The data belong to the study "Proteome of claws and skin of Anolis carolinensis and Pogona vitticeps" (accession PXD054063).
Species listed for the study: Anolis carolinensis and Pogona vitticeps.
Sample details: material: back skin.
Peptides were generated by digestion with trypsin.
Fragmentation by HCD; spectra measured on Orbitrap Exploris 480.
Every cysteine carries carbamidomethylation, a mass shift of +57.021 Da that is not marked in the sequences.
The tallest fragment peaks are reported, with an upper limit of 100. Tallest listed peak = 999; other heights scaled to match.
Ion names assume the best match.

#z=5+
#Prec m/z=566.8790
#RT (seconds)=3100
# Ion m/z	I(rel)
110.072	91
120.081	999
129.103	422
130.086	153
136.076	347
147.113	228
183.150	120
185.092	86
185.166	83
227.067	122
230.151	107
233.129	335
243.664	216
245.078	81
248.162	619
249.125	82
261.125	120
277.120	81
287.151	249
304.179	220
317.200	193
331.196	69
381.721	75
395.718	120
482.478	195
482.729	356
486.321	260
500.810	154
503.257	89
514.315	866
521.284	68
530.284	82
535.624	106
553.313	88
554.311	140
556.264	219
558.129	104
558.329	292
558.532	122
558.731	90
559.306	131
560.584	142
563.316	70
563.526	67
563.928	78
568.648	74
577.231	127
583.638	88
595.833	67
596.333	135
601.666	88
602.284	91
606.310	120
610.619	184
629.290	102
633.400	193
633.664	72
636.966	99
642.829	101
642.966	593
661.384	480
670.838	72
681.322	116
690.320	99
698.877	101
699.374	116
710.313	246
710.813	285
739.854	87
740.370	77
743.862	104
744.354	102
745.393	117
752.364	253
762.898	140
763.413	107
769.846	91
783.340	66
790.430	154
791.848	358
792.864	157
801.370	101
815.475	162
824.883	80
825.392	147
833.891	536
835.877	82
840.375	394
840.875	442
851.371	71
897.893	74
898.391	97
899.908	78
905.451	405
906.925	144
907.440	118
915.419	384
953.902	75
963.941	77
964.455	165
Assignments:
* 110.07 = H immonium
* 129.10 = y(1)-18
* 130.09 = y(1)-17
* 147.11 = y(1)
* 230.15 = y(2)-18
* 248.16 = y(2)
* 287.15 = y(6)-17(2+)
* 521.28 = y(10)-18(2+)
* 530.28 = y(10)(2+)
* 577.23 = b(5)
* 690.32 = b(6)
* 698.88 = y(13)(2+)
* 699.37 = y(13)(2+)+i
* 762.90 = y(14)(2+)
Candidate: KM(ox)EGDLNEMEIQLSHANRQAAEATK, probability 90%
Mods: oxidation on M2
Formula: C115H192N36O43S2
Theoretical neutral mass: 2829.3385 Da
Precursor error: +7.1 ppm
Share of listed intensity explained: 14%
Bonds covered: 7 of 24
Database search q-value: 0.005
Organism: Pogona vitticeps
Precursor neutral mass: 2829.359 Da